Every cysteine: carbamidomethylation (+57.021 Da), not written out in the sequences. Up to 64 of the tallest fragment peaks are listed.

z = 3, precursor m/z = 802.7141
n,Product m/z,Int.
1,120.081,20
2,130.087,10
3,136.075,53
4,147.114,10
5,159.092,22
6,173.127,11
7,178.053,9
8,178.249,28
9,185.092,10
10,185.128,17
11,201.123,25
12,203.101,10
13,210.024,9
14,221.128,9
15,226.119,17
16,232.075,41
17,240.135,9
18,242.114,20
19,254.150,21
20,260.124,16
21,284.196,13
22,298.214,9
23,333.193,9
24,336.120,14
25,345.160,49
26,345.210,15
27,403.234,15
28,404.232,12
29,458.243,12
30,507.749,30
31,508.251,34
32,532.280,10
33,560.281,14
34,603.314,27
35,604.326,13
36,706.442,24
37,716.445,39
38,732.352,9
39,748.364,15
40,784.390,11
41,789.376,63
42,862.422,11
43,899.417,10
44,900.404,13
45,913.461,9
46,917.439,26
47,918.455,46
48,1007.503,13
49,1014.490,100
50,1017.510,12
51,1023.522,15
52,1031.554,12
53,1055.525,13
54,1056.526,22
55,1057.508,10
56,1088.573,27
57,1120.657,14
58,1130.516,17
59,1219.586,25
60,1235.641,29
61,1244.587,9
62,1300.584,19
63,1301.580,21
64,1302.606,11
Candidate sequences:
1. ACLISLGYDIGNDPQGEAEFAR[Label:13C(6)15N(4)] | firm
Explained intensity: 45%
Cleavages seen: 12 of 21
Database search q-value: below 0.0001
Protein: Alpha-actinin-1 (ACTN1, P12814)
Protein positions: 773-794
Protein's organism: Homo sapiens
Observed mass: 2405.120 Da
Peak identities: 1014.490 y9+, 789.376 y7+, 136.075 imm(Y), 345.160 b3+, 232.075 b2+, 508.251 y9++ iso1, 507.749 y9++, 603.314 y5+, 917.439 y8+, 1301.580 y12+ iso1, 120.081 imm(F), 1300.584 y12+, 185.128 y1+, 403.234 y3+, 336.120 int. GYD, 900.404 y8-NH3+, 458.243 b4+, 899.417 y8-H2O+, 532.280 y4+, 732.352 y6+

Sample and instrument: The analysed material came from Homo sapiens. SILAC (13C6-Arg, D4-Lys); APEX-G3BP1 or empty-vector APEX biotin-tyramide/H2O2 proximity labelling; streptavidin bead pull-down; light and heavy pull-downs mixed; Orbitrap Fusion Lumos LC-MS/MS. Conditions of this sample: strain: PC-3; material: cells; extract: streptavidin pull-down of APEX-biotinylated proteins; silac mix: light empty-vector APEX control and heavy APEX-G3BP1. Enzyme: trypsin. Which instrument and fragmentation? Orbitrap Fusion Lumos and HCD.